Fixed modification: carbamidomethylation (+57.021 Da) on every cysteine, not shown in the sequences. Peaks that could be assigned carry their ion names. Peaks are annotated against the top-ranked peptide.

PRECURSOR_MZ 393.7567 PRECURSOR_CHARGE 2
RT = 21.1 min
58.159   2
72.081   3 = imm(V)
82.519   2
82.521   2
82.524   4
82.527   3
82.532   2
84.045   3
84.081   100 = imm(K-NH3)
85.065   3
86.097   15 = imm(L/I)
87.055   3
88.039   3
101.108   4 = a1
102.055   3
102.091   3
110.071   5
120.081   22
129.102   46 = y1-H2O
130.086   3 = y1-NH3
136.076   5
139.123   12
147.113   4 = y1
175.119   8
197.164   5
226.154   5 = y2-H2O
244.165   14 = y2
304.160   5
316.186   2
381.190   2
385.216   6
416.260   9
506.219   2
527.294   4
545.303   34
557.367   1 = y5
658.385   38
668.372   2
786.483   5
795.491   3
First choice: KTITVPK (prob. 90%)
Modified residues: none | Molecular formula: C36H67N9O10 | Monoisotopic mass: 785.5011 Da | Error: -2.8 ppm | Share of listed intensity explained: 49% | Backbone bonds with an ion: 3 of 6 | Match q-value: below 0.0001 | Protein: Titin (A0A5K4F423) | Neutral mass: 785.499 Da

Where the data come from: The sample was sourced from Schistosoma mansoni. Sample details: material: esophageal fragment of adult worm; time: adult, 45 days after mouse infection. Peptides were produced with trypsin as the protease. Recorded on Q Exactive HF.